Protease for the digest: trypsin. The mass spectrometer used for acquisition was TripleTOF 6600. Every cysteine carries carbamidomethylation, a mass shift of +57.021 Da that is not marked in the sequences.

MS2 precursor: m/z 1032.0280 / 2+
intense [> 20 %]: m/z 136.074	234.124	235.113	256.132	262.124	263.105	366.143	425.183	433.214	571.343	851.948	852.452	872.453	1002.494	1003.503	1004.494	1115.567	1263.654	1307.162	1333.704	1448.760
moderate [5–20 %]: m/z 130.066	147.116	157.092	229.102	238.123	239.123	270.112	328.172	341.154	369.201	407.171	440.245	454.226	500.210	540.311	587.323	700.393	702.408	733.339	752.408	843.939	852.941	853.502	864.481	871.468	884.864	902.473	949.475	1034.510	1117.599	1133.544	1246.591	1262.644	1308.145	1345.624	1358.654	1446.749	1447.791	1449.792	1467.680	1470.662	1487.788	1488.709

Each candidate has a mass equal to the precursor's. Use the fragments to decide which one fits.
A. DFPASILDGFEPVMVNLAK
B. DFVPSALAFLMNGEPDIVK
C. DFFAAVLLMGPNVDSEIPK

B fits best. Matching b and y ions: 3 for A, 10 for B and 2 for C.

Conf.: very high, 99%
Peak assignments: y1 = 147.116 | b2 = 263.105 | y5 = 571.343 | y6 = 700.393 | y8 = 871.468 | y9 = 1002.494 | y10 = 1115.567 | y11 = 1262.644 | y12 = 1333.704 | y13 = 1446.749